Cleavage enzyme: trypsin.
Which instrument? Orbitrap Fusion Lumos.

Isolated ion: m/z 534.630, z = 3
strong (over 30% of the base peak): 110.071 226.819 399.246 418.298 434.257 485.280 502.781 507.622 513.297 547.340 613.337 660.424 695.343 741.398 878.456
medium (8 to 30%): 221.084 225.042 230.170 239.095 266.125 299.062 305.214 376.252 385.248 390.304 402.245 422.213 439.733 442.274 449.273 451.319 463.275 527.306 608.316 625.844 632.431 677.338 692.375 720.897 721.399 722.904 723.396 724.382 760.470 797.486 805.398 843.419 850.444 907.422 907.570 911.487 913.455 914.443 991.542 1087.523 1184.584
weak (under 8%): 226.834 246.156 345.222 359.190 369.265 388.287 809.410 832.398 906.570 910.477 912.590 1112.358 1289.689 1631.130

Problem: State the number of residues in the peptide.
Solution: 11 residues in total.

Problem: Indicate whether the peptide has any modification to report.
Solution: Yes, the peptide is modified: a TMTpro tag on the N-terminus and oxidation on M7.

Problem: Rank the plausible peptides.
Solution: {"[TMTpro]-EIIHQQM[Oxidation]GGLR": 0.99}

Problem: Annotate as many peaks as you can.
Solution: 110.071 = imm(H), 305.214 = cleaved tag, 345.222 = y3, 399.246 = b4^2, 402.245 = y4, 434.257 = b1, 463.275 = b5^2, 485.280 = y5-CH4SO, 513.297 = parent-CH4SO^3, 527.306 = b6^2, 547.340 = b2, 613.337 = y6-CH4SO, 632.431 = a3, 660.424 = b3, 677.338 = y6, 741.398 = y7-CH4SO, 797.486 = b4, 805.398 = y7, 878.456 = y8-CH4SO, 991.542 = y9-CH4SO

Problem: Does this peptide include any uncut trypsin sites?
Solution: There are none.